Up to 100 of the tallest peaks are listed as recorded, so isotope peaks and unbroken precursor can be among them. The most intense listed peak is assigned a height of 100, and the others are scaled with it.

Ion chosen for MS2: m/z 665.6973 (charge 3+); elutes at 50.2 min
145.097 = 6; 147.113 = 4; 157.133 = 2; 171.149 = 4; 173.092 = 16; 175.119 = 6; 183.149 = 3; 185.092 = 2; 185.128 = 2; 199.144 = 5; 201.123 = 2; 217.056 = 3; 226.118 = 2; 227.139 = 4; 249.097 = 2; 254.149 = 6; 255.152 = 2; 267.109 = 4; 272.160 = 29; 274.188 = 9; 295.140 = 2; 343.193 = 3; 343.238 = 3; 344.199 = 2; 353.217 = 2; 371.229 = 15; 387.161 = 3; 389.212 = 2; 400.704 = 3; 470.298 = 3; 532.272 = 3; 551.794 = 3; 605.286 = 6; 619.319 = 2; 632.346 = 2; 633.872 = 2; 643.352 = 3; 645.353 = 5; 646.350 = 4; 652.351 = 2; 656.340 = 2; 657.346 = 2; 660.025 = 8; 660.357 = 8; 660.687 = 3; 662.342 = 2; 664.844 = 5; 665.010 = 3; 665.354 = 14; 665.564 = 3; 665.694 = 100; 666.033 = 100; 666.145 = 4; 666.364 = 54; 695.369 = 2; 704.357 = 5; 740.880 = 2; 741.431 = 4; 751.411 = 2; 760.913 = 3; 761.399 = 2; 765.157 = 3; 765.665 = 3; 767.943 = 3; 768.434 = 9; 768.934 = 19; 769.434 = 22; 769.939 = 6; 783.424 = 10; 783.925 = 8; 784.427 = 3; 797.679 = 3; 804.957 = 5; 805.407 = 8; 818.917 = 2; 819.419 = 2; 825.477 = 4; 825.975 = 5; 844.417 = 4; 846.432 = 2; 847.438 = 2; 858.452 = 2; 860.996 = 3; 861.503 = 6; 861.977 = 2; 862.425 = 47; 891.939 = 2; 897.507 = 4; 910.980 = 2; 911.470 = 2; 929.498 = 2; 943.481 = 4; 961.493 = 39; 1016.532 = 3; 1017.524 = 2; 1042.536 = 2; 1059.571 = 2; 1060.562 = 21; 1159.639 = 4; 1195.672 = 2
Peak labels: y1 = 175.119; y7 = 741.431; y11 = 1195.672; y14 2+ = 804.957; b3 = 387.161; b6 2+ = 400.704; b12 2+ = 740.880; b14 2+ = 818.917; b16 2+ = 910.980; y16-NH3 2+ = 911.470; b10-NH3 2+ = 619.319; precursor-NH3 3+ = 660.025; precursor 3+ = 665.694; precursor-NH3 3+ 13C = 660.357; precursor-NH3 3+ 13C2 = 660.687; precursor 3+ 13C = 666.033; precursor 3+ 13C2 = 666.364; b14 2+ 13C = 819.419
Top candidate: RDDKERPPFIPEGVIAR (confidence 0.90)
PTMs: none; Monoisotopic mass: 1994.0698 Da; Bond coverage: 6 of 16; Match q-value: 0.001; From protein: GTP-binding protein 4 (Gtpbp4, Q99ME9); Organism: Mus musculus; Neutral mass: 1994.070 Da

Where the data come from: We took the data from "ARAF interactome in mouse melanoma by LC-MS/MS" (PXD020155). Sample: Mus musculus. Sample details: strain: NRAS-mutated mouse melanoma cells; material: cultured melanoma cells; medium: HAM F-12 with 10% fetal bovine serum; extract: anti-ARAF immunoprecipitation, on-bead tryptic digest. The proteins underwent trypsin digestion. The instrument was Q Exactive HF-X, and the fragmentation method was HCD.